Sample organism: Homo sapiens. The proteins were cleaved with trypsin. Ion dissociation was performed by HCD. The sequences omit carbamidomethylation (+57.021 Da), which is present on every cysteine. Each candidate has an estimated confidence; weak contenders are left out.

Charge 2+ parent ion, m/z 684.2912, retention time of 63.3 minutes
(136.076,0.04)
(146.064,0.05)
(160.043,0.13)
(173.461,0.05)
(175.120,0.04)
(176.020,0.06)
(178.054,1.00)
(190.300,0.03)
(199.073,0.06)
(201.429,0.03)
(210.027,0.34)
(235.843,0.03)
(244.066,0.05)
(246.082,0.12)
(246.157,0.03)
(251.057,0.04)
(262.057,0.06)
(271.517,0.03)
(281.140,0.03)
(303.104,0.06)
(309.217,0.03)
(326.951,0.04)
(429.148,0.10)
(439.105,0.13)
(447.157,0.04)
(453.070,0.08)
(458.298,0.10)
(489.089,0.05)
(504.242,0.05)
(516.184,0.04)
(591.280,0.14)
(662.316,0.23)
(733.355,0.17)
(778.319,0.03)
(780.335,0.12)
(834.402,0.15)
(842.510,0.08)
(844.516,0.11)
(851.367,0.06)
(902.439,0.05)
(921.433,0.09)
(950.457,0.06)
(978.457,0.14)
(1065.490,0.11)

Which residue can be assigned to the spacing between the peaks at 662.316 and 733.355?
gap=71.039; residue=alanine (A); residue mass=71.037

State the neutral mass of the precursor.
Subtract 1.00728 from the m/z and multiply the result by 2: 1366.568 Da.

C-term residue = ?
Arginine (R).

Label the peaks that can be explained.
175.120 [y1 +R], 246.157 [y2 +A], 504.242 [y4 +EE], 591.280 [y5 +S], 662.316 [y6 +A], 733.355 [y7 +A], 834.402 [y8 +T], 921.433 [y9 +S], 978.457 [y10 +G], 1065.490 [y11 +S], 303.104 [b2 +[Acetyl]-ME], 447.157 [b4 +SG], 429.148 [b4-H2O], 516.184 [b5-H2O], 146.064 [a1]

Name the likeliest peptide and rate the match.
1) [Acetyl]-MESGSTAASEEAR (99%)